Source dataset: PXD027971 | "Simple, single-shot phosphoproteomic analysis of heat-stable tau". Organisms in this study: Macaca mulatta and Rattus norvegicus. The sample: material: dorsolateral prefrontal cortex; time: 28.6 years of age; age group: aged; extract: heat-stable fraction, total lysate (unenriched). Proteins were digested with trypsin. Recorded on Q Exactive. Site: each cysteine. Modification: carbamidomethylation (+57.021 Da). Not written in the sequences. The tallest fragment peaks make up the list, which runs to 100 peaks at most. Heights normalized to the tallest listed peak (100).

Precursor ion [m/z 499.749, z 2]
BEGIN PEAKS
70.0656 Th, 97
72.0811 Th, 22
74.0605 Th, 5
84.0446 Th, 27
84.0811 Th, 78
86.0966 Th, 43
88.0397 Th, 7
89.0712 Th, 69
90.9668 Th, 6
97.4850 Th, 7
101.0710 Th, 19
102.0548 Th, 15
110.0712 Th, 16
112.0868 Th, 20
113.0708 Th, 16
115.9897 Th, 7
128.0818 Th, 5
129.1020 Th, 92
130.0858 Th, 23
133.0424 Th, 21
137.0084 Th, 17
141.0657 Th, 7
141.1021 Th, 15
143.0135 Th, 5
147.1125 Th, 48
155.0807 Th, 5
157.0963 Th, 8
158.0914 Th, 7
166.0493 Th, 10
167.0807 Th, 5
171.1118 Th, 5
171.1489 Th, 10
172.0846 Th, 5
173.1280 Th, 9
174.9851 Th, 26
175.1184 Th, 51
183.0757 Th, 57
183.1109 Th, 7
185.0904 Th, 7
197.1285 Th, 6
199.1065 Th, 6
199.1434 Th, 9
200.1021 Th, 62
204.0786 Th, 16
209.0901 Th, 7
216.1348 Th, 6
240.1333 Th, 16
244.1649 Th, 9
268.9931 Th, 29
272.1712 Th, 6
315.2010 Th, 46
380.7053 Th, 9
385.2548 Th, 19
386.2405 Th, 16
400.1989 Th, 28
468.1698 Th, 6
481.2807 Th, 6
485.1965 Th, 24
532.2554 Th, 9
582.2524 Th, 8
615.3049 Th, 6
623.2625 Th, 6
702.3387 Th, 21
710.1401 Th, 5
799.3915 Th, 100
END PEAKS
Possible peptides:
1. AQPSDNAPAK (near certain)
Calculated mass: 997.4829 Da | Bonds covered: 6 of 9 | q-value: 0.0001
Labelled peaks: 70.0656 -> immonium P | 84.0446 -> immonium Q-NH3 | 84.0811 -> immonium K-NH3 | 88.0397 -> immonium D | 101.0710 -> immonium Q | 129.1020 -> y1-H2O | 130.0858 -> y1-NH3 | 147.1125 -> y1 | 183.0757 -> b2-NH3 | 200.1021 -> b2 | 240.1333 -> int APA | 315.2010 -> y3 | 386.2405 -> y4 | 400.1989 -> y8^2 | 485.1965 -> int PSDNA | 582.2524 -> int PSDNAP | 615.3049 -> y6 | 702.3387 -> y7 | 799.3915 -> y8